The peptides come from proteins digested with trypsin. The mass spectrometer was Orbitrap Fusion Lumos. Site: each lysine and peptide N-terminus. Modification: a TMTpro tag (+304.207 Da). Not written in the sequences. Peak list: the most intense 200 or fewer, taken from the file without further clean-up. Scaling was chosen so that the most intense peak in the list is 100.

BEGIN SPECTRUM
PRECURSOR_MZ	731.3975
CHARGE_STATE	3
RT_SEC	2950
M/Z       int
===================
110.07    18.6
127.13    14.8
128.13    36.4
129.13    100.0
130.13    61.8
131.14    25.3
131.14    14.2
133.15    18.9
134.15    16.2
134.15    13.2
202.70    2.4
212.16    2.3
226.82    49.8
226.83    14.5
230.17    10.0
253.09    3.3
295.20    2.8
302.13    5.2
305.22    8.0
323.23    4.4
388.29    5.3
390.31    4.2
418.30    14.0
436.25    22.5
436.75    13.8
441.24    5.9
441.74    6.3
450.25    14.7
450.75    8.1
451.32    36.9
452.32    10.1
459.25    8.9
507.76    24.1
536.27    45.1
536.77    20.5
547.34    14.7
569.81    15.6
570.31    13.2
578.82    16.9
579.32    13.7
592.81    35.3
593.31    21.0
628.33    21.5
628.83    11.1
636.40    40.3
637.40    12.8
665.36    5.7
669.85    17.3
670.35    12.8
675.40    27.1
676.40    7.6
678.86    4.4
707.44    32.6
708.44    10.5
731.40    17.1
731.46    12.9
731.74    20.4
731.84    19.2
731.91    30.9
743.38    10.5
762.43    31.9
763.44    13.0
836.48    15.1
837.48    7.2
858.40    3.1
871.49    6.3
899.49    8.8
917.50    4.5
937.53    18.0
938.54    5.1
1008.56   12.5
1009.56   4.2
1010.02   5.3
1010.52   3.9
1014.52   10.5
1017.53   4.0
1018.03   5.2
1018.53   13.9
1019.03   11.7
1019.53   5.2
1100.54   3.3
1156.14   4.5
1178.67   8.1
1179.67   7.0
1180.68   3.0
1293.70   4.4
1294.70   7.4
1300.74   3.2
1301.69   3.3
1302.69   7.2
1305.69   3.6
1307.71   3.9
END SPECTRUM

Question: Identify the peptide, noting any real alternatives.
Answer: LEQSHN[Deamidated]GLATEAGQK (99%)

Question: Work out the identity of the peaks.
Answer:
ion	m/z
H immonium	110.07
reporter ion	127.13
reporter ion	128.13
reporter ion	129.13
reporter ion	130.13
reporter ion	131.14
reporter ion	131.14
reporter ion	133.15
reporter ion	134.15
reporter ion	134.15
HN[Deamidated] internal	253.09
ATE internal	302.13
tag ion	305.22
a1	390.31
b1	418.30
b5-H2O^2	441.24
b5-H2O^2 iso1	441.74
b5^2	450.25
b5^2 iso1	450.75
y1	451.32
y1 iso1	452.32
b6^2	507.76
b7^2	536.27
b7^2 iso1	536.77
b2	547.34
b8^2	592.81
b8^2 iso1	593.31
b9^2	628.33
b9^2 iso1	628.83
y3	636.40
y3 iso1	637.40
b10-H2O^2	669.85
b10-H2O^2 iso1	670.35
b3	675.40
b3 iso1	676.40
b10^2	678.86
y4	707.44
y4 iso1	708.44
p^3	731.40
b11^2	743.38
b4	762.43
b4 iso1	763.44
y5	836.48
y5 iso1	837.48
a5	871.49
b5	899.49
y6	937.53
y6 iso1	938.54
y7	1008.56
y7 iso1	1009.56
b6	1014.52
y9	1178.67
y9 iso1	1179.67
y9 iso2	1180.68
y10	1293.70

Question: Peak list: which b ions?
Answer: b1, b2, b3, b4, b5, b6, b7, b8, b9, b10 and b11.

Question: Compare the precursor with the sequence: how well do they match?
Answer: Expected m/z 731.3983; deviation -1.1 ppm.

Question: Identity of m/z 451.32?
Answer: m/z 451.32 is labelled y1, which refers to the last residue (K), charge 1+.